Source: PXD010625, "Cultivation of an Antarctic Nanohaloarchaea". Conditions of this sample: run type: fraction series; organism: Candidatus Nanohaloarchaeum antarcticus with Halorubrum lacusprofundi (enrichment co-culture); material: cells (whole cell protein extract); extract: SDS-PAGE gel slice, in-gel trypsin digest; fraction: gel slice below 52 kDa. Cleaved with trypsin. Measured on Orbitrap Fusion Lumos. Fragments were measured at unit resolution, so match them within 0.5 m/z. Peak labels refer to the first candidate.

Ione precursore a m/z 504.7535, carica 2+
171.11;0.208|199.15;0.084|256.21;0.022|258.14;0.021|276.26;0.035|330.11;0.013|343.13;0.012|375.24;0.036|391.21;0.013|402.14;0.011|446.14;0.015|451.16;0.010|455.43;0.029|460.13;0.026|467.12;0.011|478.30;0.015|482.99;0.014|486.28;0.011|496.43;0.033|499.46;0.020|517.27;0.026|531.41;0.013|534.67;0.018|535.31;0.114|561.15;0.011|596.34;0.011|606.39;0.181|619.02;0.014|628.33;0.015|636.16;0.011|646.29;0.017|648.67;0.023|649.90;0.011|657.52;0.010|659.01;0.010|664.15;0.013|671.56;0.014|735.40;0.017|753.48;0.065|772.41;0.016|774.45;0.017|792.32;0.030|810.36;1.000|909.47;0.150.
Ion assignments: [(276.26, "y2"), (535.31, "y5"), (606.39, "y6"), (753.48, "y7"), (810.36, "y8"), (909.47, "y9"), (455.43, "y9 2+"), (199.15, "b2"), (256.21, "b3"), (258.14, "y2-H2O"), (460.13, "y4-H2O"), (517.27, "y5-H2O"), (792.32, "y8-H2O"), (171.11, "a2"), (375.24, "a4")]
Proposed peptide: VVGFAGSDEK
Chance of being right: 0.99
Molecular formula: C44H69N11O16; Calculated monoisotopic mass: 1007.4924 Da; Matched intensity: 83%; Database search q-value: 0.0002